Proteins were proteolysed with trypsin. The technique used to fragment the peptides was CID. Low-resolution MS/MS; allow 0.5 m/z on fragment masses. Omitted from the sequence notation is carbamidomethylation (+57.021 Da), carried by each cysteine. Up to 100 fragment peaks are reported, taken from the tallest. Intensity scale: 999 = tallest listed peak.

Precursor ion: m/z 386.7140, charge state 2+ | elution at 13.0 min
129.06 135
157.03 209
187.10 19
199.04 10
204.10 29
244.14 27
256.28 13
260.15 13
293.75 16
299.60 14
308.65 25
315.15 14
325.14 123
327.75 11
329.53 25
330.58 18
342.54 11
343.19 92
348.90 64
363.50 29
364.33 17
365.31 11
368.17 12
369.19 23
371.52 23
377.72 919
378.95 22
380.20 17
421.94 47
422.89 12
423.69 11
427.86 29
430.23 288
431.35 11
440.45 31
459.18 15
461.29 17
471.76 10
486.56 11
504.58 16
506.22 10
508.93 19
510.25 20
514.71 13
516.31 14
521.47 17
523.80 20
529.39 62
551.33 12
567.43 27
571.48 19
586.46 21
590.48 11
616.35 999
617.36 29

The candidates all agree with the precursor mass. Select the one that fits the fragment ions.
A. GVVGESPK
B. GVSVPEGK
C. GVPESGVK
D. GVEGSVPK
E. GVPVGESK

GVSVPEGK, option B. The matched b and y ions number 6 for A, 9 for B, 4 for C, 7 for D and 5 for E.

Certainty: secure
Marked peaks:
  129.06 a2 or y1-H2O
  157.03 b2
  204.10 y2
  244.14 b3
  308.65 y6²⁺
  325.14 b4-H2O
  343.19 b4
  377.72 p-H2O²⁺
  430.23 y4
  431.35 y4 13C
  529.39 y5
  616.35 y6
  617.36 y6 13C